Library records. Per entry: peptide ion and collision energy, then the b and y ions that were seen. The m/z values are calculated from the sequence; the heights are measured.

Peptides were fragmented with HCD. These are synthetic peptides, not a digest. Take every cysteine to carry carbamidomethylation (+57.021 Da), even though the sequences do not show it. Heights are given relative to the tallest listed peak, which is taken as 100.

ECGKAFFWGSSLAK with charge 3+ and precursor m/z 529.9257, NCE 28
'147.113' '6' [y1]; '218.150' '6' [y2]; '290.081' '3' [b2]; '331.234' '3' [y3];
'347.155' '1' [b6^2]; '374.703' '8' [y7^2]; '418.266' '5' [y4]; '420.689' '1' [b7^2];
'448.237' '4' [y8^2]; '505.298' '11' [y5]; '513.729' '1' [b8^2]; '546.234' '1' [b5];
'562.320' '100' [y6]; '621.338' '2' [y11^2]; '649.848' '16' [y12^2]; '693.302' '4' [b6];
'729.864' '6' [y13^2]; '748.399' '47' [y7]; '840.371' '6' [b7]; '895.467' '7' [y8];
'1042.536' '2' [y9]; '1113.573' '2' [y10]

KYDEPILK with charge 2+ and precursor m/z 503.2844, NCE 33
'147.113' '100' [y1]; '260.197' '73' [y2]; '292.166' '8' [b2]; '317.148' '2' [b5^2];
'373.281' '4' [y3]; '407.193' '10' [b3]; '439.237' '3' [y7^2]; '470.334' '54' [y4];
'536.235' '29' [b4]; '599.376' '13' [y5]; '633.288' '14' [b5]; '714.403' '41' [y6];
'746.372' '48' [b6]; '859.456' '22' [b7]; '877.467' '65' [y7]

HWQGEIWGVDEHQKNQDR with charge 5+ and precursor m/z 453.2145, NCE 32
'175.119' '100' [y1]; '226.606' '4' [b3^2]; '290.146' '10' [y2]; '319.638' '2' [b5^2];
'324.146' '50' [b2]; '330.675' '3' [y5^2]; '390.515' '4' [y9^3]; '418.204' '18' [y3];
'442.545' '18' [y11^3]; '452.204' '11' [b3]; '463.234' '35' [y7^2]; '469.219' '11' [b7^2];
'509.226' '26' [b4]; '527.755' '24' [y8^2]; '532.247' '31' [y4]; '585.268' '81' [y9^2];
'634.803' '10' [y10^2]; '638.268' '75' [b5]; '660.342' '35' [y5]; '663.313' '61' [y11^2];
'751.352' '14' [b6]; '756.353' '5' [y12^2]; '788.401' '22' [y6]; '925.460' '3' [y7]

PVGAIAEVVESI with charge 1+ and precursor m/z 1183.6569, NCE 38
'132.102' '1' [y1]; '197.128' '22' [b2]; '219.134' '2' [y2]; '254.150' '53' [b3];
'325.187' '100' [b4]; '438.271' '26' [b5]; '509.308' '17' [b6]; '638.351' '19' [b7];
'737.419' '5' [b8]; '836.488' '1' [b9]

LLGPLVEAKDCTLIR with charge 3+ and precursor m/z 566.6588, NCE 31
'175.119' '24' [y1]; '227.175' '31' [b2]; '284.197' '8' [b3]; '288.203' '6' [y2];
'488.766' '6' [y8^2]; '553.287' '14' [y9^2]; '602.821' '24' [y10^2]; '649.345' '13' [b12^2];
'659.363' '12' [y11^2]; '662.365' '10' [y5]; '707.890' '18' [y12^2]; '736.401' '100' [y13^2];
'777.392' '14' [y6]; '792.943' '18' [y14^2]; '905.487' '17' [y7]; '976.524' '8' [y8];
'1105.567' '14' [y9]

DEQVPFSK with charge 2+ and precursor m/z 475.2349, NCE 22
'147.113' '8' [y1]; '234.145' '10' [y2]; '239.637' '4' [y4^2]; '245.077' '37' [b2];
'353.200' '11' [y6^2]; '373.135' '45' [b3]; '381.213' '3' [y3]; '417.721' '1' [y7^2];
'472.204' '27' [b4]; '478.266' '100' [y4]; '569.257' '1' [b5]; '577.334' '41' [y5];
'705.393' '41' [y6]

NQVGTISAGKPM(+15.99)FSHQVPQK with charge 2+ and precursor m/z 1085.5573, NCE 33
'243.109' '46' [b2]; '275.171' '5' [y2]; '342.177' '21' [b3]; '372.224' '100' [y3];
'471.293' '12' [y4]; '500.246' '4' [b5]; '779.396' '9' [y14^2]; '850.415' '5' [b16^2];
'914.972' '5' [y17^2]; '1053.569' '24' [b11]; '1214.599' '20' [y10]; '1399.715' '6' [y12];
'1557.784' '6' [y14]

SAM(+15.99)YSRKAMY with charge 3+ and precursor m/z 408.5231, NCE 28
'159.076' '24' [b2]; '182.081' '34' [y1]; '306.112' '2' [b3]; '313.122' '11' [y2];
'378.197' '6' [y6^2]; '456.224' '3' [b8^2]; '459.729' '35' [y7^2]; '512.254' '2' [y4];
'521.744' '4' [b9^2]; '533.246' '100' [y8^2]; '568.765' '58' [y9^2]; '755.387' '13' [y6];
'918.450' '14' [y7]

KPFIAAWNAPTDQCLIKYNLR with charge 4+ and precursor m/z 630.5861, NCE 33
'175.119' '8' [y1]; '226.155' '5' [b2]; '279.176' '1' [b5^2]; '288.203' '3' [y2];
'314.694' '1' [b6^2]; '347.206' '2' [y5^2]; '373.223' '4' [b3]; '402.246' '9' [y3];
'403.748' '1' [y6^2]; '407.734' '5' [b7^2]; '460.290' '1' [y7^2]; '464.756' '7' [b8^2];
'486.307' '8' [b4]; '500.274' '11' [b9^2]; '507.601' '35' [y12^3]; '531.280' '1' [y13^3];
'540.305' '4' [y8^2]; '557.345' '11' [b5]; '565.309' '22' [y4]; '604.334' '11' [y9^2];
'628.382' '42' [b6]; '661.848' '18' [y10^2]; '693.404' '25' [y5]; '712.372' '33' [y11^2];
'760.898' '100' [y12^2]; '782.409' '1' [b20^3]; '796.417' '14' [y13^2]; '806.488' '13' [y6];
'814.461' '18' [b7]; '853.438' '4' [y14^2]; '919.572' '8' [y7]; '928.504' '12' [b8];
'999.541' '5' [b9]; '1079.603' '7' [y8]; '1207.662' '2' [y9]; '1322.688' '3' [y10];
'1423.736' '2' [y11]; '1520.789' '1' [y12]

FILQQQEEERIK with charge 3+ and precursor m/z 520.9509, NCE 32
'147.113' '4' [y1]; '208.653' '1' [y3^2]; '260.197' '2' [y2]; '261.160' '19' [b2];
'273.174' '1' [y4^2]; '337.695' '1' [y5^2]; '374.244' '2' [b3]; '402.217' '1' [y6^2];
'416.298' '5' [y3]; '466.246' '1' [y7^2]; '502.302' '1' [b4]; '530.275' '9' [y8^2];
'545.341' '8' [y4]; '594.304' '19' [y9^2]; '630.361' '1' [b5]; '650.846' '100' [y10^2];
'674.383' '11' [y5]; '707.388' '15' [y11^2]; '803.426' '13' [y6]; '931.484' '14' [y7];
'1059.543' '20' [y8]; '1187.601' '2' [y9]

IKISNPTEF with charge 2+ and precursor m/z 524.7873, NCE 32
'166.086' '100' [y1]; '242.186' '25' [b2]; '295.129' '12' [y2]; '327.203' '5' [b6^2];
'355.270' '11' [b3]; '377.727' '2' [b7^2]; '396.177' '5' [y3]; '442.248' '2' [b8^2];
'442.302' '5' [b4]; '493.229' '40' [y4]; '556.345' '39' [b5]; '607.272' '5' [y5];
'653.398' '3' [b6]; '754.446' '16' [b7]; '883.488' '26' [b8]; '935.483' '9' [y8]

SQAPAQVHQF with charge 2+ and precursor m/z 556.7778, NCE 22
'166.086' '9' [y1]; '216.098' '64' [b2]; '287.135' '53' [b3]; '413.714' '15' [y7^2];
'431.204' '7' [y3]; '449.233' '28' [y8^2]; '474.238' '10' [b9^2]; '530.272' '7' [y4];
'658.331' '3' [y5]; '682.352' '3' [b7]; '729.368' '5' [y6]; '826.421' '100' [y7];
'897.458' '62' [y8]

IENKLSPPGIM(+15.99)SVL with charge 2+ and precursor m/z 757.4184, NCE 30
'132.102' '3' [y1]; '231.170' '9' [y2]; '243.134' '23' [b2]; '318.202' '3' [y3];
'357.177' '10' [b3]; '391.724' '1' [b7^2]; '440.250' '1' [b8^2]; '465.238' '7' [y4];
'468.761' '7' [b9^2]; '485.272' '15' [b4]; '525.303' '12' [b10^2]; '598.356' '24' [b5];
'598.821' '17' [b11^2]; '635.343' '4' [y6]; '642.337' '12' [b12^2]; '685.388' '100' [b6];
'691.871' '6' [b13^2]; '732.396' '15' [y7]; '782.441' '10' [b7]; '829.449' '95' [y8];
'879.493' '3' [b8]; '916.481' '5' [y9]; '936.515' '13' [b9]; '1029.565' '1' [y10];
'1049.599' '26' [b10]; '1157.660' '1' [y11]; '1196.634' '6' [b11]; '1271.703' '4' [y12];
'1283.666' '4' [b12]; '1382.735' '1' [b13]; '1400.745' '1' [y13]